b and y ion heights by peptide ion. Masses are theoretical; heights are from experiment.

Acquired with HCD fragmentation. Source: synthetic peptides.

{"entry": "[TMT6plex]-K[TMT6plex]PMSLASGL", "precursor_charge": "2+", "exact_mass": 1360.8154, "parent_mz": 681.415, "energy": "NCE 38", "mz_array": [132.10,189.12,276.16,347.19,451.78,508.32,543.84,587.36,587.43,615.87,684.48,775.40,815.52,902.55,1015.64,1086.67,1173.71,1230.73], "intensity_array": [80,140,80,30,639,849,999,430,290,290,10,90,30,80,80,70,10,10], "annotation": ["y1","y2","y3","y4","b4^2","b5^2","b6^2","b7^2","b1","b8^2","b2","y8","b3","b4","b5","b6","b7","b8"]}

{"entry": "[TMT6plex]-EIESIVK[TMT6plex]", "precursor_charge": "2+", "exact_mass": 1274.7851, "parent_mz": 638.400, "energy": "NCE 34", "mz_array": [359.21,376.28,472.30,475.34,588.43,601.34,675.46,688.37,801.46,804.50,900.52,917.59], "intensity_array": [889,999,460,589,160,689,729,460,569,629,559,490], "annotation": ["b1","y1","b2","y2","y3","b3","y4","b4","b5","y5","b6","y6"]}

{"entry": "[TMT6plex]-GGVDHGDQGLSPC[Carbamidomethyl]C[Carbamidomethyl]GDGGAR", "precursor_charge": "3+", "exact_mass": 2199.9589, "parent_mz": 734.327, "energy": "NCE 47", "mz_array": [175.12,287.19,303.18,344.21,348.19,360.20,376.70,434.21,443.28,498.24,526.75,532.25,558.31,692.28,695.37,752.39,852.31,867.42,949.36,995.47,1036.39,1052.50,1206.50], "intensity_array": [150,30,20,100,220,470,140,390,120,90,110,60,999,70,60,20,80,50,130,10,50,10,10], "annotation": ["y1","b1","y3","b2","b5^2","y4","b6^2","b7^2","b3","b8^2","b9^2","y6","b4","y7","b5","b6","y8","b7","y9","b8","y10","b9","y12"]}

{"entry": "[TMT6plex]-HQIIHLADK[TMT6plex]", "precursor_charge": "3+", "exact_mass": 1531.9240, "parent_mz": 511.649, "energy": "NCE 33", "mz_array": [248.15,304.69,361.23,367.23,376.28,406.75,429.76,463.29,486.30,491.30,495.29,521.82,562.34,579.34,608.37,675.42,721.46,812.48,858.51,925.57], "intensity_array": [160,230,110,100,380,270,639,30,130,290,310,50,999,50,509,609,719,200,60,20], "annotation": ["b2^2","b3^2","b4^2","b1","y1","y5^2","b5^2","y6^2","b6^2","y2","b2","b7^2","y3","b8^2","b3","y4","b4","y5","b5","y6"]}

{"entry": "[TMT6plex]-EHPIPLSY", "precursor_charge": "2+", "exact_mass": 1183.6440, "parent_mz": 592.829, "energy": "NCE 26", "mz_array": [182.08,269.11,353.71,359.21,382.20,402.23,458.78,479.25,496.27,502.29,689.39,706.41,916.55], "intensity_array": [40,80,130,20,20,40,90,480,190,40,20,999,30], "annotation": ["y1","y2","b4^2","b1","y3","b5^2","b6^2","y4","b2","b7^2","y6","b4","b6"]}

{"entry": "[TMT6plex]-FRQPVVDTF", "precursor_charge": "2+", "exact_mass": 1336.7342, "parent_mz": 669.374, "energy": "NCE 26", "mz_array": [166.09,267.13,382.16,429.26,478.80,533.34,536.31,586.83,661.40,677.35,857.52,956.59,1071.61,1172.66], "intensity_array": [30,60,20,50,110,20,999,230,70,30,40,60,70,20], "annotation": ["y1","y2","y3","b5^2","b6^2","b2","b7^2","b8^2","b3","y6","b5","b6","b7","b8"]}

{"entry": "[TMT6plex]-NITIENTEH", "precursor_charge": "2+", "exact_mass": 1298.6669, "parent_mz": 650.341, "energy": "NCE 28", "mz_array": [156.08,285.12,344.21,386.17,457.30,500.21,558.34,629.25,671.43,742.34,800.47,843.38,914.51,956.47,1015.56,1144.60], "intensity_array": [999,120,60,80,100,90,170,50,300,20,380,40,300,20,280,909], "annotation": ["y1","y2","b1","y3","b2","y4","b3","y5","b4","y6","b5","y7","b6","y8","b7","b8"]}

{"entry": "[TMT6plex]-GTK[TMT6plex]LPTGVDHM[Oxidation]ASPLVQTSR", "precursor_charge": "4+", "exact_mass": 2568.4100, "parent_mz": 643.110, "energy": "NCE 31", "mz_array": [363.20,400.73,429.79,488.96,491.26,537.97,557.36,561.65,590.33,590.66,606.89,621.82,660.70,664.40,703.41,732.93,800.46,885.48,887.49,958.53,1105.57], "intensity_array": [33,166,100,533,100,666,67,400,200,466,100,133,67,999,67,233,899,67,366,466,100], "annotation": ["y3","y7^2","b4^2","b10^3","y4","b11^3","b7^2","b12^3","y5","b13^3","b8^2","y11^2","b15^3","b9^2","y6","b10^2","y7","b13^2","y8","y9","y10"]}

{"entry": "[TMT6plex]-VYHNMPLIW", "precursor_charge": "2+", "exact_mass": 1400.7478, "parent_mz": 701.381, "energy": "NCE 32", "mz_array": [205.10,318.18,329.24,372.21,437.73,486.25,492.30,542.79,599.34,629.36,743.40,874.44,1084.58,1197.67], "intensity_array": [90,130,40,859,999,410,80,619,60,170,430,669,110,30], "annotation": ["y1","y2","b1","b4^2","b5^2","b6^2","b2","b7^2","b8^2","b3","b4","b5","b7","b8"]}